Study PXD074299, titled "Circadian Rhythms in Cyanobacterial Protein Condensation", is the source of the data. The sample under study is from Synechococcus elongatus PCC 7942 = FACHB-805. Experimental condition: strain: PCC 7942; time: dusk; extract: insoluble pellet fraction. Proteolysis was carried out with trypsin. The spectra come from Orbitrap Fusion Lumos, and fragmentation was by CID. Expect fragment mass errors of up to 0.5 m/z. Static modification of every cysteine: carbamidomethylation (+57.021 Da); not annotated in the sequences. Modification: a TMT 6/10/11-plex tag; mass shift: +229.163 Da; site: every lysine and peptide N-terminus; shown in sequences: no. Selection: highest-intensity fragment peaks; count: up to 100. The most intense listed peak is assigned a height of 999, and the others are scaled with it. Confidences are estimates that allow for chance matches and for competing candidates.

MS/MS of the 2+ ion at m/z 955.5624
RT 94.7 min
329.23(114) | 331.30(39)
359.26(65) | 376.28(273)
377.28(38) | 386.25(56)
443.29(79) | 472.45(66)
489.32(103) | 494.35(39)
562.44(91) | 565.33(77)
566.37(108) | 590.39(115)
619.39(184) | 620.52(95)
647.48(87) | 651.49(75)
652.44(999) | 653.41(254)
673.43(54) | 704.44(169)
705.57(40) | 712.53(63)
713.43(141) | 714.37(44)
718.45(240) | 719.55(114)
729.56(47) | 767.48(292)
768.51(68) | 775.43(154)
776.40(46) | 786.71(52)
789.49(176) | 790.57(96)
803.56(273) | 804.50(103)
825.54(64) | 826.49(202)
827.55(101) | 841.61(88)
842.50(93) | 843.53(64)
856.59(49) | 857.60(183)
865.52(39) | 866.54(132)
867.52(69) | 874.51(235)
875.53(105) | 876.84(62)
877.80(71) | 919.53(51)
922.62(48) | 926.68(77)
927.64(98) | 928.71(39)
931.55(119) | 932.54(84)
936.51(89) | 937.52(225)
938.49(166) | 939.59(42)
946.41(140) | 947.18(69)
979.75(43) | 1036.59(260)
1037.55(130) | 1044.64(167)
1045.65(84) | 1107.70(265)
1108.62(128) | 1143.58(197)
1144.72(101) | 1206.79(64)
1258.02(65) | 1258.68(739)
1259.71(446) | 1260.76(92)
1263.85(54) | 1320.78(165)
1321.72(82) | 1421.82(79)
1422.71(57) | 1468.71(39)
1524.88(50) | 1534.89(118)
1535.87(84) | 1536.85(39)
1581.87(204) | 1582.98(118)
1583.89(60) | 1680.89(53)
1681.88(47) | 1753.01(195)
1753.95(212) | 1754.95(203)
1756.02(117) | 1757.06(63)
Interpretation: VGGFGGVAGLVDYLK (confident)
Modified residues: only the fixed ones
Chemical formula: C84[13C]8H146N18[15N]2O23
Monoisotopic mass: 1909.1079 Da
Intensity explained: 64%
Cleavages seen: 14 of 14
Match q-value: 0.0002
Order taken from the database: none
Identified fragments: 652.44 (y3), 1258.68 (b12), 1259.71 (b12 isotope), 767.48 (y4), 376.28 (y1), 803.56 (b7), 1107.70 (y8), 1036.59 (y7), 653.41 (y3 isotope), 874.51 (b8), 1581.87 (y14), 1143.58 (b11), 619.39 (a5), 704.44 (b6), 1044.64 (b10), 1320.78 (y11), 775.43 (a7), 946.41 (parent-H2O^2+), 866.54 (y5), 1037.55 (y7 isotope), 1108.62 (y8 isotope), 931.55 (b9), 1534.89 (b14), 1582.98 (y14 isotope), 590.39 (b4), 329.23 (b1), 875.53 (b8 isotope), 804.50 (b7 isotope), 489.32 (y2), 1144.72 (b11 isotope), 562.44 (a4), 647.48 (b5), 1045.65 (b10 isotope), 1535.87 (b14 isotope), 932.54 (b9 isotope), 1321.72 (y11 isotope), 443.29 (b3), 1421.82 (b13), 867.52 (y5 isotope), 768.51 (y4 isotope), 359.26 (y1-NH3), 1206.79 (y9), 1422.71 (b13 isotope), 386.25 (b2), 1263.85 (y10), 1524.88 (y13), 856.59 (b8-H2O), 979.75 (y6), 705.57 (b6 isotope), 377.28 (y1 isotope)